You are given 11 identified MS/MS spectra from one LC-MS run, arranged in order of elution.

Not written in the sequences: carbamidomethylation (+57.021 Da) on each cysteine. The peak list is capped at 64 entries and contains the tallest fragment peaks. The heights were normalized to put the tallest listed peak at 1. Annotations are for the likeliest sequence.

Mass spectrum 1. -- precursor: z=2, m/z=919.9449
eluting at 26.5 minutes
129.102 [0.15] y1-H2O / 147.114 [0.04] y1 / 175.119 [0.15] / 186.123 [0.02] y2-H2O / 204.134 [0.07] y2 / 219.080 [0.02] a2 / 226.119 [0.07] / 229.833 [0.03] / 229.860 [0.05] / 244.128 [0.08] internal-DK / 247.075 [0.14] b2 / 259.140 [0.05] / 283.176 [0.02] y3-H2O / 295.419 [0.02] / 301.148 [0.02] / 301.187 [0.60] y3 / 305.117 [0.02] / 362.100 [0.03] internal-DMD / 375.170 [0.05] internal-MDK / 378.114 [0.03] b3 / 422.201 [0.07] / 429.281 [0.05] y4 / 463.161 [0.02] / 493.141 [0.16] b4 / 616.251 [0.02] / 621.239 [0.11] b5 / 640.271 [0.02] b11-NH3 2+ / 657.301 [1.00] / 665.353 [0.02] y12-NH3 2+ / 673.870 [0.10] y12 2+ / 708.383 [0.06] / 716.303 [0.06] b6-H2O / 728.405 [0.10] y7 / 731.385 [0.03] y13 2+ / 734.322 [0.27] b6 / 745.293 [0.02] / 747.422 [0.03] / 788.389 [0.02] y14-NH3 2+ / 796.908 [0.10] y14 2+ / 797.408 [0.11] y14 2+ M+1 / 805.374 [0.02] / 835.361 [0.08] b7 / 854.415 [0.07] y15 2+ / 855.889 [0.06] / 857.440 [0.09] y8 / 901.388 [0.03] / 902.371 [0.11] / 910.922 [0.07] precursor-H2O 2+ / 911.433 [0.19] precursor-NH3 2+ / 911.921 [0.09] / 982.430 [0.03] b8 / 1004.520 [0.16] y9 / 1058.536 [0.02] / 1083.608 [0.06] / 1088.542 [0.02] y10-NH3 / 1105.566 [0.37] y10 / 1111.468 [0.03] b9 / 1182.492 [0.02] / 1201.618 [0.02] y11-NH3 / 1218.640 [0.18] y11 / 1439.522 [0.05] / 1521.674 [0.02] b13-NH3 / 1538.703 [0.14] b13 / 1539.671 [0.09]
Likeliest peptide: MDMDKITFEANNKPGK (0.99)

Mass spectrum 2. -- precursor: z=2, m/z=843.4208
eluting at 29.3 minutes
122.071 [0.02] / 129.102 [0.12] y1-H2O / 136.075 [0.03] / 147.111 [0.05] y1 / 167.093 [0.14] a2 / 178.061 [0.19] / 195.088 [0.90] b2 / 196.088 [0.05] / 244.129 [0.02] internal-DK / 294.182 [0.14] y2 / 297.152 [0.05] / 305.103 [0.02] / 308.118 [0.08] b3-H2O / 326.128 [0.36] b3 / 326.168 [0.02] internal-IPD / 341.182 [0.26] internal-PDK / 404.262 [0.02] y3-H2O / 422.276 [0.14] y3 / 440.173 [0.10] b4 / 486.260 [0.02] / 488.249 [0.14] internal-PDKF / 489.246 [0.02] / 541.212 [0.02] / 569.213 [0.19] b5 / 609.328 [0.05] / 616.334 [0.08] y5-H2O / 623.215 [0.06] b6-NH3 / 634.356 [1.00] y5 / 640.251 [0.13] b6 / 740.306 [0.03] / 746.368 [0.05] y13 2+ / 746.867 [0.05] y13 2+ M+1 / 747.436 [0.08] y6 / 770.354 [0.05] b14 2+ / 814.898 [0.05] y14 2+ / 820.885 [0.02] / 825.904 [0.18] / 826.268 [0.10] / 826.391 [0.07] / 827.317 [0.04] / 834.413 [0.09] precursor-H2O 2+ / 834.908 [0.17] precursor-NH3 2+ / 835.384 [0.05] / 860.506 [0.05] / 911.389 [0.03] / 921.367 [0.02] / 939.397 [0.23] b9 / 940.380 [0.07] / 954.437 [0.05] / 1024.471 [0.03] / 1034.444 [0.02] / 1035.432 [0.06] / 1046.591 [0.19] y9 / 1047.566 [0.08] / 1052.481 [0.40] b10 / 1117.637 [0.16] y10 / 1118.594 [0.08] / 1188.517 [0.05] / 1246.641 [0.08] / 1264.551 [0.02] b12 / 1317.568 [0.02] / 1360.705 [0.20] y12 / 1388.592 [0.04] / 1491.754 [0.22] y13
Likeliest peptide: GHMNEAGELIPDKFK (0.99)

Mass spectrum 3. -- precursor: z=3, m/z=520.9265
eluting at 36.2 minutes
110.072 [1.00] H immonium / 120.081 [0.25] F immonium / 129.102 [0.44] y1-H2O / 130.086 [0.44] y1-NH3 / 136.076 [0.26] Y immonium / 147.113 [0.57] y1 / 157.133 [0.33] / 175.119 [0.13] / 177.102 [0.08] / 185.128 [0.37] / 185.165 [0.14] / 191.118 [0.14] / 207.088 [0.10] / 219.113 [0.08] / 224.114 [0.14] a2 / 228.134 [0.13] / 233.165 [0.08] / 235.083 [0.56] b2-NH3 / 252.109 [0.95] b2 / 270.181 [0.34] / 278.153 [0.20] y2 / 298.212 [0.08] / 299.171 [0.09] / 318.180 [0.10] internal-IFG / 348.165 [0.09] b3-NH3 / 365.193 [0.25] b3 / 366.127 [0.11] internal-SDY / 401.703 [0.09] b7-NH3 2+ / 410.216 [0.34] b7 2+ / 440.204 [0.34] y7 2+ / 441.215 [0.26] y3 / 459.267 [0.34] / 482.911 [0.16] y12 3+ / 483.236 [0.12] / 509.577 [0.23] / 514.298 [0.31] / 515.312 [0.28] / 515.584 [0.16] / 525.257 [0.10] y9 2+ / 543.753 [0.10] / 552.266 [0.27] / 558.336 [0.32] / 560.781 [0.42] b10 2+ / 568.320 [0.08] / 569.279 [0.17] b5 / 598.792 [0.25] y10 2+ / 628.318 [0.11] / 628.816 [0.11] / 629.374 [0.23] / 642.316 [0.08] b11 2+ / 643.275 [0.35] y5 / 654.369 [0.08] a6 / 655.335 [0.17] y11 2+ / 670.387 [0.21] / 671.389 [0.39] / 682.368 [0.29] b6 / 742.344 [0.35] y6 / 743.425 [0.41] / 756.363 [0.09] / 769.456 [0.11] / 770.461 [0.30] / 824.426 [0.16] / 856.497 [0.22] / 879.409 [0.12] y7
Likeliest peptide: NHIFGIHVSDYMK (0.99)
Probable co-eluting peptide: ALLNAVGNIR, charge 2, m/z 520.81; its peaks: 175.119 [y1] | 185.128 [b2] | 298.212 [b3] | 459.267 [y4] | 558.336 [y5] | 629.374 [y6] | 856.497 [y8]

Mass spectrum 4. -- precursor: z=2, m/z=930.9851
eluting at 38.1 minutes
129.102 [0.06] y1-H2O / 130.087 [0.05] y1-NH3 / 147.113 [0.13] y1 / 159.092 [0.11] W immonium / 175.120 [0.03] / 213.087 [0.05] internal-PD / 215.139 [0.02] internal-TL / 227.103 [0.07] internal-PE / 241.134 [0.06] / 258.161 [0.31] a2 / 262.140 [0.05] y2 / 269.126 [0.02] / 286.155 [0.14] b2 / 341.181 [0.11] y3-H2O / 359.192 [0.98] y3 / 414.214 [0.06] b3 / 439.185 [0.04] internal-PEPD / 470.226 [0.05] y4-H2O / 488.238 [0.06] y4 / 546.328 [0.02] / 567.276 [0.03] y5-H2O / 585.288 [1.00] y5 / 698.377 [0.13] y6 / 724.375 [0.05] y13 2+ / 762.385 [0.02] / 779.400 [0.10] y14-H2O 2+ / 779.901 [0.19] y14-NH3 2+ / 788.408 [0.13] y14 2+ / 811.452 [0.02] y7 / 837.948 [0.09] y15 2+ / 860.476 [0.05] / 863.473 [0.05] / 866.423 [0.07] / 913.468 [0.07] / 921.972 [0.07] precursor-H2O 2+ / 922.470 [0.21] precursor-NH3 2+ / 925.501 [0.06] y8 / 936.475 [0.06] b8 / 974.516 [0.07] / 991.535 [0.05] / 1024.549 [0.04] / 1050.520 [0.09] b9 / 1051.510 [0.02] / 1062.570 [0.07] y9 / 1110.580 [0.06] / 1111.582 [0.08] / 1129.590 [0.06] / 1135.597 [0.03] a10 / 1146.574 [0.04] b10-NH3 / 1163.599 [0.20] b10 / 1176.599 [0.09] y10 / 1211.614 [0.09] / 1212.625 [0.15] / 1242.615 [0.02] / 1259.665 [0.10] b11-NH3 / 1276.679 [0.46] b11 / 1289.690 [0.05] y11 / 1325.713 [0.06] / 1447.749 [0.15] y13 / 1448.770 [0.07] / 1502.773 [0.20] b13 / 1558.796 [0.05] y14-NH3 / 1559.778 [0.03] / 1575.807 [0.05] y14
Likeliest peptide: WVQGTLNHNIIPEPDK (0.99)

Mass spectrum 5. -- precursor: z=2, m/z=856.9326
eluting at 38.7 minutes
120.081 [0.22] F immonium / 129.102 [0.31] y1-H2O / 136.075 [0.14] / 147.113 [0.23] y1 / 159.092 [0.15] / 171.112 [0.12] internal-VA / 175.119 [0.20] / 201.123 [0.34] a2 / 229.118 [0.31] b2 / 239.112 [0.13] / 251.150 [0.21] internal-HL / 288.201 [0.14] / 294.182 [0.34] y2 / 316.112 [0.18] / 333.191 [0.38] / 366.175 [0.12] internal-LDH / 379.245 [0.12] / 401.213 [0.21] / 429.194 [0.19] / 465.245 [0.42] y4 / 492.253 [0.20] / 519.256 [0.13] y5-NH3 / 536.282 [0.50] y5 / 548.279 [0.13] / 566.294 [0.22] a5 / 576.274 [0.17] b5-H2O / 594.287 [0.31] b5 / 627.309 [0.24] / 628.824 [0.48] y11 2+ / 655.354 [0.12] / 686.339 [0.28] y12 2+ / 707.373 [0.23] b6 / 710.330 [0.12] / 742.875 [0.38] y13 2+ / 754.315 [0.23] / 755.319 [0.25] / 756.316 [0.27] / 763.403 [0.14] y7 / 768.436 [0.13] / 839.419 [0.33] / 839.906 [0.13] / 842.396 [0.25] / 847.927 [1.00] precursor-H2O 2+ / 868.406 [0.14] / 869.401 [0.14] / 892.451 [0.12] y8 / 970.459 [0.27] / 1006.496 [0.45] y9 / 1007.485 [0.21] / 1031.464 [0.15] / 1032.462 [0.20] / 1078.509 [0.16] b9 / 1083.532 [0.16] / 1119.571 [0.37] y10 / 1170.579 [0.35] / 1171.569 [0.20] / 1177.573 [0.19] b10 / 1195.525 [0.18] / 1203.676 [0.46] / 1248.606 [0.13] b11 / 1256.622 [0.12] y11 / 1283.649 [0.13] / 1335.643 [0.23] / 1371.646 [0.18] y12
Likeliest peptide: EVLDHLNEQVAGNFK (0.99)

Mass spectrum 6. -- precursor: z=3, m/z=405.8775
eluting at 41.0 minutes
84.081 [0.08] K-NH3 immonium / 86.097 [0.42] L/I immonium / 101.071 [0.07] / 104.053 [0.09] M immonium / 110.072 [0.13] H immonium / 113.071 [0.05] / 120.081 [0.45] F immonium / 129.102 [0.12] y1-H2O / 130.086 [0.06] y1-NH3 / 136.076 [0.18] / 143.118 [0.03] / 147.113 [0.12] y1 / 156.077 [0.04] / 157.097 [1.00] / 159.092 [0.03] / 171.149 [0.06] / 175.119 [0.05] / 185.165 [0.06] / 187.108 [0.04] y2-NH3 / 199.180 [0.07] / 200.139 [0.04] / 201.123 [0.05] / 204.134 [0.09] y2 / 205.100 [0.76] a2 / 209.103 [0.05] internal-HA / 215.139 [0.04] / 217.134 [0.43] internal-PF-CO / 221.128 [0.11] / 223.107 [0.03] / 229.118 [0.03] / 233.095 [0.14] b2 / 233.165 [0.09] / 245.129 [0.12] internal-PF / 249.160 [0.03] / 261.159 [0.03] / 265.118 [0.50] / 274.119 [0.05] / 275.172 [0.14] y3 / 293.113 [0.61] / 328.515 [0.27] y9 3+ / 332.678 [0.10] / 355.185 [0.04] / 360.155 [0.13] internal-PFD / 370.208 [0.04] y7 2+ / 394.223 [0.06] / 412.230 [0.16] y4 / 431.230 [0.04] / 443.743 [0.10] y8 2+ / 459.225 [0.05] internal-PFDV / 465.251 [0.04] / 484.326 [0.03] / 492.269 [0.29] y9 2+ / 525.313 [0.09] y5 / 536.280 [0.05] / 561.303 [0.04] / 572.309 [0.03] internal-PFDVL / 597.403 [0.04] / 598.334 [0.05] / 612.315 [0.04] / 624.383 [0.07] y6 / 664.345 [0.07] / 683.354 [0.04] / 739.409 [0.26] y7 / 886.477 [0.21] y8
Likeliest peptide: TMPFDVLHAGK (0.99)

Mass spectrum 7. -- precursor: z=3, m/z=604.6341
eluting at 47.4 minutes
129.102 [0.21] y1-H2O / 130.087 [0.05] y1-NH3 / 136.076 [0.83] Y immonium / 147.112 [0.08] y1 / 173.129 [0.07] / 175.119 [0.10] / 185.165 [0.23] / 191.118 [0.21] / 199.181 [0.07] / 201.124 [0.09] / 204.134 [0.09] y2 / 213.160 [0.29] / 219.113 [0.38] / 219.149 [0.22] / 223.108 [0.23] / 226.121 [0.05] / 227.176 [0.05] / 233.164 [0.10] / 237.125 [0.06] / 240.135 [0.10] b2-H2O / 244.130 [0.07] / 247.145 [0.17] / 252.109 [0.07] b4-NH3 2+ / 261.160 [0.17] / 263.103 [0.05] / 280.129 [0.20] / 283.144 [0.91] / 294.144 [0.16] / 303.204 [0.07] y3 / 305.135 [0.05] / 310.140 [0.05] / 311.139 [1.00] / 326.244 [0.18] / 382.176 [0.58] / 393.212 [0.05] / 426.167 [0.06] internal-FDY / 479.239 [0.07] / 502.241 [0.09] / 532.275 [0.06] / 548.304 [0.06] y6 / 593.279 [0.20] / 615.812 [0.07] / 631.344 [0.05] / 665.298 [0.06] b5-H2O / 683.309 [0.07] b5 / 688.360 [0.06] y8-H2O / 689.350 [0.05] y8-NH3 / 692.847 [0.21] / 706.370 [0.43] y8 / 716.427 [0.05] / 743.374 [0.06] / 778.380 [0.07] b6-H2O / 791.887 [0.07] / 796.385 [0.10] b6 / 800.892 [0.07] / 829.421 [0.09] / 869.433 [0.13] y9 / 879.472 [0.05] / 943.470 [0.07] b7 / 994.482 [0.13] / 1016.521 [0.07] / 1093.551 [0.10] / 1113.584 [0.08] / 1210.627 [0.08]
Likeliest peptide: EKFDYIFYTGSSAVGK (0.99)

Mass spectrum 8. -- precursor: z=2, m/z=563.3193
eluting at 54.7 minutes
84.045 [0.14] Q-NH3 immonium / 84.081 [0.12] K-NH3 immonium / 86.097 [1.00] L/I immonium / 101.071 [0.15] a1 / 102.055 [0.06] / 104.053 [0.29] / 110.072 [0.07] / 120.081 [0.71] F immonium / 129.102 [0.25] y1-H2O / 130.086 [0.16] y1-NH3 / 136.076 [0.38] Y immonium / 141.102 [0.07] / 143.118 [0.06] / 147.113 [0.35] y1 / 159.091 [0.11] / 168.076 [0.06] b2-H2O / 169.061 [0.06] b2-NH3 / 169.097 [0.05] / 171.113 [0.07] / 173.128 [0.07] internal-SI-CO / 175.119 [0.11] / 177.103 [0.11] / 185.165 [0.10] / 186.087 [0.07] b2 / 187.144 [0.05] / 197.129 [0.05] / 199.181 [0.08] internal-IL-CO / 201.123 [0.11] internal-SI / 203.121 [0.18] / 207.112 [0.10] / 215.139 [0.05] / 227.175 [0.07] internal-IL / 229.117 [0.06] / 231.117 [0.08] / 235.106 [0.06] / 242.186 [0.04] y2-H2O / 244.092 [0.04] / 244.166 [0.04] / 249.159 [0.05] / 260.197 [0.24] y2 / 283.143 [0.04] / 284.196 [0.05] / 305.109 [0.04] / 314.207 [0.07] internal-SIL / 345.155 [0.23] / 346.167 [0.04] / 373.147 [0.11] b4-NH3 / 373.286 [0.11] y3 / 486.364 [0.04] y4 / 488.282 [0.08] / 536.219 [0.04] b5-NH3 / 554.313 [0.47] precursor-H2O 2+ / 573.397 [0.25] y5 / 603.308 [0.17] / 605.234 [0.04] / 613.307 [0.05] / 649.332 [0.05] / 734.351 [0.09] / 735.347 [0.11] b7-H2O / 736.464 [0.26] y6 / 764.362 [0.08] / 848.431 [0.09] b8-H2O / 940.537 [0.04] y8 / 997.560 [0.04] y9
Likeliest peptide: QGGFYSILLK (0.99)

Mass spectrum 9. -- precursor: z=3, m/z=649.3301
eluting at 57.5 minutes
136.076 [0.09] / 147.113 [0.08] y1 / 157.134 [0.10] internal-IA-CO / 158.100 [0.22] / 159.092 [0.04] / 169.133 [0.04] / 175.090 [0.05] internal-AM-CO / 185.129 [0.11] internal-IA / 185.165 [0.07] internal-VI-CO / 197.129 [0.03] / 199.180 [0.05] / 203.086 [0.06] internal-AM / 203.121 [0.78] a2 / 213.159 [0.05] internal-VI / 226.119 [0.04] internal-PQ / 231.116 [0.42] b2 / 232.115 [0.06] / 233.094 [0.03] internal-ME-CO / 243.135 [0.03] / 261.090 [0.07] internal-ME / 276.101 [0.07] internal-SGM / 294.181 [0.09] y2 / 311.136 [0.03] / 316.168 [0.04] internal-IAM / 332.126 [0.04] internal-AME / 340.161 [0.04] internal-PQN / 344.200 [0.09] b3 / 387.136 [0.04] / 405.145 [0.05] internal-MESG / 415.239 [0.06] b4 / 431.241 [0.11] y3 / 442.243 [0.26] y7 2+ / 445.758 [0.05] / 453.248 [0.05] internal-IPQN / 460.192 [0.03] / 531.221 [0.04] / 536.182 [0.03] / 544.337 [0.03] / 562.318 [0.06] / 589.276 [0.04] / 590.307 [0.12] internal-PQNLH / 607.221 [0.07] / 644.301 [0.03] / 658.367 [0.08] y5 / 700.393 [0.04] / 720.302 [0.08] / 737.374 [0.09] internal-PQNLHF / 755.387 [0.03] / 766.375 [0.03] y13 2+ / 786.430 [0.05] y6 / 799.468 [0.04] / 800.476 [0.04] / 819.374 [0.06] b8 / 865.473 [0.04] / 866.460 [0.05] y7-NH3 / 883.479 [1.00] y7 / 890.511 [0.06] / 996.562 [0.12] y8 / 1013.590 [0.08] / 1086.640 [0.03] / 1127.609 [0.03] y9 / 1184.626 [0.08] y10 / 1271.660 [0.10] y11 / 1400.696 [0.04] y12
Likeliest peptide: MVIAMESGMIPQNLHFK (0.99)

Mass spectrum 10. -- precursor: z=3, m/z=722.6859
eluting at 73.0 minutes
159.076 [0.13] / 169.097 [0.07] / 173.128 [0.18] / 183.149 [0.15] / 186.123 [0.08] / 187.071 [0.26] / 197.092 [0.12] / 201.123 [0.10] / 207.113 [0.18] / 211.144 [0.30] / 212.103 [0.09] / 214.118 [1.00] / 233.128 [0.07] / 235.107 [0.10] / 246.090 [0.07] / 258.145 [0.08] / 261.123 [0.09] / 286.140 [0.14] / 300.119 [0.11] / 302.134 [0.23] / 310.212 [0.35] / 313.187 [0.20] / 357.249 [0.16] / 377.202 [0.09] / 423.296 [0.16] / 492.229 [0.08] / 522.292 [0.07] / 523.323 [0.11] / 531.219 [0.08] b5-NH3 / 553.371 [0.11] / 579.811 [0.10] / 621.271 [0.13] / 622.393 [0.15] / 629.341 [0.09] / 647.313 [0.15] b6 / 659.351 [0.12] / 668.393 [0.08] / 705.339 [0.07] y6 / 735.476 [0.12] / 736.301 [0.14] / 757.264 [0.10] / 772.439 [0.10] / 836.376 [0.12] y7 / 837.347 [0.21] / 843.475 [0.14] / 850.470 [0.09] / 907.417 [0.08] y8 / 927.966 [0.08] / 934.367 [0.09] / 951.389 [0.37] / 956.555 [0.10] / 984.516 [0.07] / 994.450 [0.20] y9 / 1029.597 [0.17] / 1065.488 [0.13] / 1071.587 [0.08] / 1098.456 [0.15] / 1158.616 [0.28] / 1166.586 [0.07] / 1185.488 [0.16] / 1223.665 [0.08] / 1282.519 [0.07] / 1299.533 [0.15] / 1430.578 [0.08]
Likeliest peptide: QFSNAVPSDLLSAMEEQATK (0.90)
Probable co-eluting peptide: VNVPLVLMNSFNTDEDTEK, charge 3, m/z 722.35; its peaks: 214.118 [b2] | 313.187 [b3] | 377.202 [y3] | 492.229 [y4] | 523.323 [b5] | 621.271 [y5] | 622.393 [b6] | 735.476 [b7] | 736.301 [y6] | 837.347 [y7] | 951.389 [y8] | 1098.456 [y9] | 1185.488 [y10] | 1299.533 [y11] | 1430.578 [y12]

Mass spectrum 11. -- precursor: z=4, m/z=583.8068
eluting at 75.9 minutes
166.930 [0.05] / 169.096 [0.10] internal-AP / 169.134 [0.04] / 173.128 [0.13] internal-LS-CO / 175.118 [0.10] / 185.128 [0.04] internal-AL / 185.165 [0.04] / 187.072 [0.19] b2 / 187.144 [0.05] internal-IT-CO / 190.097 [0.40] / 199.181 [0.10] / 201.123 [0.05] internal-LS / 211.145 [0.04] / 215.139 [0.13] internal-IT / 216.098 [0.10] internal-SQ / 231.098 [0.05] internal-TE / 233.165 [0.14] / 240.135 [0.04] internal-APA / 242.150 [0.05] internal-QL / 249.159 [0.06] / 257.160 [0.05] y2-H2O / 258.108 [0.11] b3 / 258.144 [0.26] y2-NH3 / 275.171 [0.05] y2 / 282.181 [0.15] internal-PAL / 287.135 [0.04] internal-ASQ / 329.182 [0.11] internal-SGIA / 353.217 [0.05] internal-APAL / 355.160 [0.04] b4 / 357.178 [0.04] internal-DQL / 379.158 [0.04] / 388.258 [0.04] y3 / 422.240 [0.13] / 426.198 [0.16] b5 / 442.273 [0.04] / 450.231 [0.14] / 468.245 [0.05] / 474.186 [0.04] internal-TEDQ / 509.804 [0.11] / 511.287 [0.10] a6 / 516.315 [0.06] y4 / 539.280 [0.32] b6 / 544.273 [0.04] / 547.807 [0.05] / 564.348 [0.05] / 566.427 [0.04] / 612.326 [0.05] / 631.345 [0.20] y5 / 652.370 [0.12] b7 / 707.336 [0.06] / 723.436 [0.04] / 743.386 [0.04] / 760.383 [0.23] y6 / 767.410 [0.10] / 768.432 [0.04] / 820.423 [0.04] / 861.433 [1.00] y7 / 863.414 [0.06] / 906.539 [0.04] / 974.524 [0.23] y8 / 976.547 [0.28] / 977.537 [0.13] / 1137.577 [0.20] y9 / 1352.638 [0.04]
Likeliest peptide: ADAPALLSGIASQYITEDQLQK (0.99)

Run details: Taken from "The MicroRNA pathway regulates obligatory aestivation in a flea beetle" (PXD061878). This one is from Psylliodes chrysocephalus. Enzyme: trypsin. Mass spectrometer: Q Exactive. Fragmentation method: HCD.